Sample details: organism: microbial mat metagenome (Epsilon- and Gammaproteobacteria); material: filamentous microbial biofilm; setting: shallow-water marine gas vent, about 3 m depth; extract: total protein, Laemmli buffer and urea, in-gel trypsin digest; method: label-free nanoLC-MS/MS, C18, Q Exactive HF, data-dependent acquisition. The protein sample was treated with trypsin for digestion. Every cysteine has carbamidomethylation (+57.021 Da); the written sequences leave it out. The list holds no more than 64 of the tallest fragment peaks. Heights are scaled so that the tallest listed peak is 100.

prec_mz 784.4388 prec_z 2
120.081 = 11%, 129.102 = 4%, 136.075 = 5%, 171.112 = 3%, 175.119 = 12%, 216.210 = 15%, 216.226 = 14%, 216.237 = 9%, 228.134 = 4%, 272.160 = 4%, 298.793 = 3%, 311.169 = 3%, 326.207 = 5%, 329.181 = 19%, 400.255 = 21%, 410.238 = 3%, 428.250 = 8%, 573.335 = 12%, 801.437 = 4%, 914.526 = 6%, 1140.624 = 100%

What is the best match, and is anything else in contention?
TGLGVPELIDAIVDR - 99%

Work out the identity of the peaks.
int. GL at 171.112 | y1 at 175.119 | int. GLG at 228.134 | b3 at 272.160 | b4-H2O at 311.169 | b4 at 329.181 | a5 at 400.255 | b5-H2O at 410.238 | b5 at 428.250 | y5 at 573.335 | y7 at 801.437 | y8 at 914.526 | y10 at 1140.624

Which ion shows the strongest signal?
The peak at m/z 1140.624 comes from y10, that is, the last 10 residues (PELIDAIVDR), charge 1+.

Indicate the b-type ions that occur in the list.
b3, b4 and b5.

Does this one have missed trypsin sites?
None.

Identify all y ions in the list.
y1, y5, y7, y8 and y10.